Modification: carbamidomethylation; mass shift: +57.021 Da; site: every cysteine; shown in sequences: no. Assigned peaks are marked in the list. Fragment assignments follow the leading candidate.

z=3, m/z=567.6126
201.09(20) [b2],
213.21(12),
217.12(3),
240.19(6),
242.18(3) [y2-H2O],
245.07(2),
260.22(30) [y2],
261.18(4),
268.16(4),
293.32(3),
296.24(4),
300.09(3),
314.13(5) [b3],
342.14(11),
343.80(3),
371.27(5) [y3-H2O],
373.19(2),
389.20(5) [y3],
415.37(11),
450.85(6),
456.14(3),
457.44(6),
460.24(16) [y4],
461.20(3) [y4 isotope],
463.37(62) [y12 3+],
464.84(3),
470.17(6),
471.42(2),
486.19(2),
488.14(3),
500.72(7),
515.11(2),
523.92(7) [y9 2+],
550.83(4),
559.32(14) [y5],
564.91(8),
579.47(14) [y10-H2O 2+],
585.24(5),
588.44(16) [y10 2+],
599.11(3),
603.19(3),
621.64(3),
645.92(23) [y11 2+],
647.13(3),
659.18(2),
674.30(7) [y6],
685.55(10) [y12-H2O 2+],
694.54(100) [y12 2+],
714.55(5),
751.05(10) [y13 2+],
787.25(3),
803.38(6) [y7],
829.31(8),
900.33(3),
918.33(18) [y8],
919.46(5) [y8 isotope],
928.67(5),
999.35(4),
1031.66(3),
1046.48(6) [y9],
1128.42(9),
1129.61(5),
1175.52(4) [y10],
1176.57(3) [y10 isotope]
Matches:
1. EALPDEKDEDVAEIK [0.99]
Modified residues: none; Chemical formula: C72H117N17O30; Theoretical neutral mass: 1699.8152 Da; Bond coverage: 12 of 14; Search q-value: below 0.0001; Protein's organism: Bacillus subtilis; Precursor neutral mass: 1699.816 Da

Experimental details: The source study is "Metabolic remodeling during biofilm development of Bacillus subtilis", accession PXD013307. The sample is from Bacillus subtilis subsp. subtilis NCIB 3610 = ATCC 6051 = DSM 10. Sample details: strain: NCIB 3610; material: pellicle biofilm cells; time: 32 h. Protein cleavage by trypsin. The peptide ions were fragmented by HCD. Fragment tolerance: 0.5 m/z.